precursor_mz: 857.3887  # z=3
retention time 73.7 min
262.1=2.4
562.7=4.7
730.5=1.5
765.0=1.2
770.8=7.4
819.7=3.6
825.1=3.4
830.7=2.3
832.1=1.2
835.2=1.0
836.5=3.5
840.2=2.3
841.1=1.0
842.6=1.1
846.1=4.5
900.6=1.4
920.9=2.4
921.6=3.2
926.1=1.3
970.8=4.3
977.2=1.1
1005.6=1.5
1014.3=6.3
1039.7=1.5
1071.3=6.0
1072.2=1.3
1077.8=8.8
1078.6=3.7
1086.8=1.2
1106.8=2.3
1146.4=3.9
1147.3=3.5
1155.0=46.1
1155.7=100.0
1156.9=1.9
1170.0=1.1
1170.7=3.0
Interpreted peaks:
y15++: 920.9
y16++: 970.8
y17++: 1014.3
y18++: 1071.3
y19++: 1106.8
y20++: 1155.0
y21+++: 819.7
b2: 262.1
Assignment: NM(+15.99)PANSVESFEDVYSFVYKN(+0.98)GR
Confidence: 0.75
Close rivals: another sequence or form (0.25)

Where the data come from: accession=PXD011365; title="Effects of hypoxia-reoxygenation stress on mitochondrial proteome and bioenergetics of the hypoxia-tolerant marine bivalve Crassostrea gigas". Source organism: Magallana gigas. Sample details: material: gill mitochondria. Proteins were proteolysed with trypsin. The method of fragmentation was CID. Fragment m/z values are accurate only to about 0.5.